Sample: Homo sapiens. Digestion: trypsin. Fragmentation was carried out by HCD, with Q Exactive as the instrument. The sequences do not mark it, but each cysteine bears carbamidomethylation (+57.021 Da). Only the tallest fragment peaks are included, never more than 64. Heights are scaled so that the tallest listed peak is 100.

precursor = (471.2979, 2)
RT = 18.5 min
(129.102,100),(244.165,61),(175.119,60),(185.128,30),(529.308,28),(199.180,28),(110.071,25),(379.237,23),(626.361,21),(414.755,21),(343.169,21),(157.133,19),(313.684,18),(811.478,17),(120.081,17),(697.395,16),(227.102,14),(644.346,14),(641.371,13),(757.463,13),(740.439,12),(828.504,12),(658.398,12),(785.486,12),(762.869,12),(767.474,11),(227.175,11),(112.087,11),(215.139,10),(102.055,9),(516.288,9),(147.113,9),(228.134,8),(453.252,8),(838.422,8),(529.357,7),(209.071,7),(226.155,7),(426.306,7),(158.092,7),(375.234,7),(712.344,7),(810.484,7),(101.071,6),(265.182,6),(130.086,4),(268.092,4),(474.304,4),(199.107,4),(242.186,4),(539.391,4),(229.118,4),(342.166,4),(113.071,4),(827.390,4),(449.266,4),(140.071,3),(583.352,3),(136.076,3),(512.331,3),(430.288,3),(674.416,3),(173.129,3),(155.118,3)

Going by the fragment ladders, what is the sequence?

The precursor at m/z 471.2979, charge 2+, has a neutral mass of 940.581 Da.

y series | from C-terminus | start H2O + H+ (19.018):
y1 175.119: +156.101 = R
y3 430.288: +255.169 = a gap that could be R + V
y4 529.357: +99.069 = V
y5 658.398: +129.041 = E
y6 757.463: +99.065 = V
y7 828.504: +71.041 = A
What remains between the final y ion and the whole peptide (MH+)? 113.08 = L/I

The b series is read from the N-terminus and starts from a proton (1.007):
b2 185.128: +184.121 = a gap that could be A + L/I
b? 767.474: +582.346 = a gap, left open
Whole peptide (MH+, less water) minus the last b ion: 156.10 = R

Together the steps give LAVEV(255.169 Da)R, with each open stretch written as its mass. L is written for L/I.

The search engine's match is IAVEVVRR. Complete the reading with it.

The gap of 255.169 is VR, calculated 255.170.
Peptide mass: 940.582 Da (calculated).

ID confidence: 99%
Assigned peaks: 102.055 = immonium E | 112.087 = immonium R-17 | 157.133 = a2 | 158.092 = y1-17 | 175.119 = y1 | 185.128 = b2 | 265.182 = y4^2 | 375.234 = b7-18^2 | 379.237 = y6^2 | 414.755 = y7^2 | 430.288 = y3 | 512.331 = y4-17 | 529.357 = y4 | 641.371 = y5-17 | 658.398 = y5 | 740.439 = y6-17 | 757.463 = y6 | 767.474 = b7 | 811.478 = y7-17 | 828.504 = y7